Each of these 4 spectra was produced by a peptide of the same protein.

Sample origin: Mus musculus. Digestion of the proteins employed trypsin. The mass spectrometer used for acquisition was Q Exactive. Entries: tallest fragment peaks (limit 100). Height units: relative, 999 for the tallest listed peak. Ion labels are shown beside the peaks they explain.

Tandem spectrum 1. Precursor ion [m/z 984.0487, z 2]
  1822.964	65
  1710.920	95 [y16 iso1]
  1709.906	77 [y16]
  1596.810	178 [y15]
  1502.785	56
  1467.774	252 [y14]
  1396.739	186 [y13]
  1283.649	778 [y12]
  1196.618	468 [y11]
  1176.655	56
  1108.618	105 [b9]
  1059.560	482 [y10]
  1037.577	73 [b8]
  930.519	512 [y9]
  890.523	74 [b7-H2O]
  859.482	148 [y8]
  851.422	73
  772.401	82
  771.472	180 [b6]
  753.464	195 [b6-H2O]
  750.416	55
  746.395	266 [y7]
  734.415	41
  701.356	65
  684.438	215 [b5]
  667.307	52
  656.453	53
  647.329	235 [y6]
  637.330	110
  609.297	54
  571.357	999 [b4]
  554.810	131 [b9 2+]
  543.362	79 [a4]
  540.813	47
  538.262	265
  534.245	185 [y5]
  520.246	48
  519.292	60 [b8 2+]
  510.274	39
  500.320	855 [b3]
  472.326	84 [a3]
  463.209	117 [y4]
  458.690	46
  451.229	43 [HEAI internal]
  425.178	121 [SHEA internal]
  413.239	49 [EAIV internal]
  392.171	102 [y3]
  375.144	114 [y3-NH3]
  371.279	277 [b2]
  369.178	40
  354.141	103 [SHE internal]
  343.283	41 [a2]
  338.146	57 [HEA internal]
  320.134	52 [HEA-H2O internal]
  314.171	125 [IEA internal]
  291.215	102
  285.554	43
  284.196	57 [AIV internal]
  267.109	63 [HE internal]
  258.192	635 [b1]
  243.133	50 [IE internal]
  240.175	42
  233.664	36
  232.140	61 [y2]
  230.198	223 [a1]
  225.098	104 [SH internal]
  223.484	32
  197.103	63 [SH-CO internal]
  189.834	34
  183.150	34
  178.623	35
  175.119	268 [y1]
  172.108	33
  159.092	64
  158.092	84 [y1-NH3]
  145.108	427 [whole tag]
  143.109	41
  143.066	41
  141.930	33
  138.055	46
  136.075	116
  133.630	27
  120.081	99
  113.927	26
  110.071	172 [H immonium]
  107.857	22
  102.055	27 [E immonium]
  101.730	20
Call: [+144.1021]-LIEALSHEAIVLAAC[+57.0215]GR
ID confidence: 99%

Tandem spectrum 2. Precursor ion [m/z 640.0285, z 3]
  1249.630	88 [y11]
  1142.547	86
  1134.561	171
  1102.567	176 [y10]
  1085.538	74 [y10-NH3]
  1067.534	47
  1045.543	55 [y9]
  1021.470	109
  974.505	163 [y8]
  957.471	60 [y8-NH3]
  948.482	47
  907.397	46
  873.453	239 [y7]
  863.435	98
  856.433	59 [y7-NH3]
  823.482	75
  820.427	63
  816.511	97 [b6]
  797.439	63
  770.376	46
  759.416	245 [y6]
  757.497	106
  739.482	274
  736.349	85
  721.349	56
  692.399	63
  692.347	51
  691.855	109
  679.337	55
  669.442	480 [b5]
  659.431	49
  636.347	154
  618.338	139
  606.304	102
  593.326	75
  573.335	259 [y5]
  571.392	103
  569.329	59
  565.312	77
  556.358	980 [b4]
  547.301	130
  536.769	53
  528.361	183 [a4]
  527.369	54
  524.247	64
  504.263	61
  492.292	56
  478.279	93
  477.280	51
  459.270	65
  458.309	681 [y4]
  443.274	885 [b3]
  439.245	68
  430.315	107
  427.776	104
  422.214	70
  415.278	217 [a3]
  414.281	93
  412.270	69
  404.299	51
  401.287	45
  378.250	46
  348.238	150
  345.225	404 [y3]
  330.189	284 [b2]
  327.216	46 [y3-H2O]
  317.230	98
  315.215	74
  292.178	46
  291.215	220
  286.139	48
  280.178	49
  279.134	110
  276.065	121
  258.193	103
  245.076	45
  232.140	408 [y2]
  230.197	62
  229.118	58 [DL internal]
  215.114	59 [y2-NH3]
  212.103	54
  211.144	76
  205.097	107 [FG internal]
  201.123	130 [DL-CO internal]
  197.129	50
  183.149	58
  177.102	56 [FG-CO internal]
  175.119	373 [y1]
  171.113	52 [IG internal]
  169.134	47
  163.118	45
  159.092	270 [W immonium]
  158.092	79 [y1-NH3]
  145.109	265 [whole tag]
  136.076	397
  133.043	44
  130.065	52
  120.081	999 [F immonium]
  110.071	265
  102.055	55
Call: [+144.1021]-GQLLIFGATNWDLIGR
ID confidence: 99%

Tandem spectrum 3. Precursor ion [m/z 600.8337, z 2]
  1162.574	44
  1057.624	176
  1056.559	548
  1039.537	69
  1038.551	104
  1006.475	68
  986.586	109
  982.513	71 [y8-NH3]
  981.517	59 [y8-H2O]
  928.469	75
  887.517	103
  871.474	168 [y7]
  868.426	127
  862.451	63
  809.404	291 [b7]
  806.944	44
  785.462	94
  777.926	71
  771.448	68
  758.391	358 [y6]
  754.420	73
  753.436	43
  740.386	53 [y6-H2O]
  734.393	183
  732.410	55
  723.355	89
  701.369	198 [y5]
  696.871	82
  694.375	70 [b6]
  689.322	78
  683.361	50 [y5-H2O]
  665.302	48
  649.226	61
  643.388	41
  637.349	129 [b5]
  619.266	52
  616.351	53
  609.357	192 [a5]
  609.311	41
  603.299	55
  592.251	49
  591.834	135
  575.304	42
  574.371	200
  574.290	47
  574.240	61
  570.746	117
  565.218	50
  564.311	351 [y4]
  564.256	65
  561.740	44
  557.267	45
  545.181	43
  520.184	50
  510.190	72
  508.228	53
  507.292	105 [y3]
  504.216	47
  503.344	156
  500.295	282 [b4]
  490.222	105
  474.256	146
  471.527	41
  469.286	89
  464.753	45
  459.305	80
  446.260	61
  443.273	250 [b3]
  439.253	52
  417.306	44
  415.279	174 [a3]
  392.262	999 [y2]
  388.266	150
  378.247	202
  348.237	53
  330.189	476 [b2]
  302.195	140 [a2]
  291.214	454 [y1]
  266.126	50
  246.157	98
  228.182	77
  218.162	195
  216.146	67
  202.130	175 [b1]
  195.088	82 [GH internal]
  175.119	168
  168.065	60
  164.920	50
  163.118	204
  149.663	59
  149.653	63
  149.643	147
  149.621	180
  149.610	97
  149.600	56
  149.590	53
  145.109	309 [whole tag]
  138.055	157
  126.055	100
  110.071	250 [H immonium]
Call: [+144.1021]-GQLGHGDTK[+144.1021]
ID confidence: 99%

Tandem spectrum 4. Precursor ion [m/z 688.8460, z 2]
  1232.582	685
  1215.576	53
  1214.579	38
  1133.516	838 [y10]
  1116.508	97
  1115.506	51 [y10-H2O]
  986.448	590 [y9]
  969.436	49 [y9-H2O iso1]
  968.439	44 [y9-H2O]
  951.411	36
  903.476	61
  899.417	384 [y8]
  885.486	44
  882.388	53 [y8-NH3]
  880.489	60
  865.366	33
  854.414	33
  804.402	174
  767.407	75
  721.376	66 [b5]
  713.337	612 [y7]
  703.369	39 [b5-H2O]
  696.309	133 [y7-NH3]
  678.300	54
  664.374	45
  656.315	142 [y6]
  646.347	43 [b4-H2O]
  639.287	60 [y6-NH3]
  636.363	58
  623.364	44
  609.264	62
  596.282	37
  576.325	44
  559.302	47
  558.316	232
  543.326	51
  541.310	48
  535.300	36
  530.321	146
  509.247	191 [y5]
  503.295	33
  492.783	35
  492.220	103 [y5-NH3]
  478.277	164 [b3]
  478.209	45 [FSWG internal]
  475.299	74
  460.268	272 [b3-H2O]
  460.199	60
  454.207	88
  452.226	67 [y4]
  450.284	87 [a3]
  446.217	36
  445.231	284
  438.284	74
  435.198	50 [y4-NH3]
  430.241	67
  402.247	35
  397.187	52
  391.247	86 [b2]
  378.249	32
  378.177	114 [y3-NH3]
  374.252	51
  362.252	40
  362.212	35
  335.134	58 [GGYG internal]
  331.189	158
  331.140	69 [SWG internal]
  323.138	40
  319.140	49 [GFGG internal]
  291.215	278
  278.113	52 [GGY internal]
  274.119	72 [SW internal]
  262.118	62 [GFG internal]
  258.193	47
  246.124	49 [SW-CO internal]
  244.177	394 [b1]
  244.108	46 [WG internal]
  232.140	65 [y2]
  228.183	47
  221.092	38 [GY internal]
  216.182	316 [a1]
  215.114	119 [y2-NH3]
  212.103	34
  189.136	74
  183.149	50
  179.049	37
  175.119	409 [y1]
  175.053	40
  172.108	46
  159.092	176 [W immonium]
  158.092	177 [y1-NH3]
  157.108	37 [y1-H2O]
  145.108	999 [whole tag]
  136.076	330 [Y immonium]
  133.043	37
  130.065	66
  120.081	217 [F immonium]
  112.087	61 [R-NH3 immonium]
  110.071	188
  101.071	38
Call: [+144.1021]-VFSWGFGGYGR
ID confidence: 99%

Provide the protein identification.
Protein RCC2 (Rcc2, Q8BK67).

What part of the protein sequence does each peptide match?
GQLLIFGATNWDLIGR (102-117), GQLGHGDTK (178-186), LIEALSHEAIVLAACGR (193-209), VFSWGFGGYGR (349-359).

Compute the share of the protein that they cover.
53 out of 520 residues (10%).